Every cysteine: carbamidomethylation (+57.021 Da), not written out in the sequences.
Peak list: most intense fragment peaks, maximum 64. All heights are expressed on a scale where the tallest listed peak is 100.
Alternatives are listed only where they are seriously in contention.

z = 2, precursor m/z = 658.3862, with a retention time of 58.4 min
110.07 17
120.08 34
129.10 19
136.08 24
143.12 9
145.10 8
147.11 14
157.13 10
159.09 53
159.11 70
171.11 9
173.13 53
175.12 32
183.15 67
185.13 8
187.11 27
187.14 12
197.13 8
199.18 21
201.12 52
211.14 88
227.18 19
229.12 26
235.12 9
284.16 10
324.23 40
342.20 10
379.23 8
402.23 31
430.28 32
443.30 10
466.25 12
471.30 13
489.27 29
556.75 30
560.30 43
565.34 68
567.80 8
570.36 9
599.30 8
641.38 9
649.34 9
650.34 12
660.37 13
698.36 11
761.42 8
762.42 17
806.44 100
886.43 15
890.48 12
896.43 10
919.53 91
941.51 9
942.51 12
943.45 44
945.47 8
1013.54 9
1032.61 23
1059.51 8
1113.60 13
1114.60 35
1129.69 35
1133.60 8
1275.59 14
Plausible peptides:
#1 SVPLLFVASPSAK | 99%
Elemental formula: C62H102N14O17; Theoretical neutral mass: 1314.7547 Da; Precursor mass error: +2.4 ppm; Share of listed intensity explained: 43%; Backbone bonds with an ion: 8 of 12; Precursor neutral mass: 1314.758 Da
Labelled peaks:
y8: 806.44
y9: 919.53
a2: 159.11
y11++: 565.34
y2-NH3: 201.12
y6: 560.30
int PLL: 324.23
immonium F: 120.08
y4: 402.23
y5: 489.27
b2: 187.11
y10: 1032.61
y1-H2O: 129.10
y1: 147.11
int PLLF: 471.30
b3: 284.16
int PLLFV: 570.36
b4-H2O: 379.23

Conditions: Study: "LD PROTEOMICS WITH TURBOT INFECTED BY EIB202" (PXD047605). The sample material stems from Scophthalmus maximus. Cleavage enzyme: trypsin. Measured on Q Exactive HF (HCD).